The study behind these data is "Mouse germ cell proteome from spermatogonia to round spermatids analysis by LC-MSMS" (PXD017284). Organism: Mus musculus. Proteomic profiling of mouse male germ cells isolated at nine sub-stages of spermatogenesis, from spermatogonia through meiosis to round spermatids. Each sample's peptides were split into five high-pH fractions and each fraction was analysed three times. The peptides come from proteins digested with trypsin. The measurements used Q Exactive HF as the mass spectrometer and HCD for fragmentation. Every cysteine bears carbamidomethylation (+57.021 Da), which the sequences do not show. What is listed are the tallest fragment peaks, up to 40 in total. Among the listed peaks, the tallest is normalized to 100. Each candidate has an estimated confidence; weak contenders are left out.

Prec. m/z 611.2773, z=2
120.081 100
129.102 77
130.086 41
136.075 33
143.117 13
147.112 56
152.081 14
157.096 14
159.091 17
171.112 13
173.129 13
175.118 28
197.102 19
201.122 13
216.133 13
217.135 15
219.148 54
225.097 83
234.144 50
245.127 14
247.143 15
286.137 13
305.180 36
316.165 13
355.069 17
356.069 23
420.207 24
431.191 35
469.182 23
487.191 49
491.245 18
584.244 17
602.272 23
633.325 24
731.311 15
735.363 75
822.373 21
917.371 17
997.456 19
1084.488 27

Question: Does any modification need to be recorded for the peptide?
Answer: No modifications to list.

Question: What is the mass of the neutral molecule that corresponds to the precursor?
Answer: The neutral mass is 1220.540 Da, from (m/z − 1.00728) × 2.

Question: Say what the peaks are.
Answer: 147.112 = y1 +K, 234.144 = y2 +S, 305.180 = y3 +A, 420.207 = y4 +D, 491.245 = y5 +A, 735.363 = y7 +PF, 997.456 = y9 +FD, 1084.488 = y10 +S, 225.097 = b2 +HS, 487.191 = b4 +FD, 584.244 = b5 +P, 731.311 = b6 +F, 917.371 = b8 +AD, 129.102 = y1-H2O, 130.086 = y1-NH3, 216.133 = y2-H2O, 469.182 = b4-H2O, 197.102 = a2, 602.272 = parent-H2O²⁺, 217.135 = int(PF-CO), 245.127 = int(PF), 316.165 = int(PFA), 431.191 = int(DPFA), 120.081 = immonium F

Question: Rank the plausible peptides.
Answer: HSFDPFADASK (confidence 0.99)

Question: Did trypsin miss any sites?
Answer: Zero.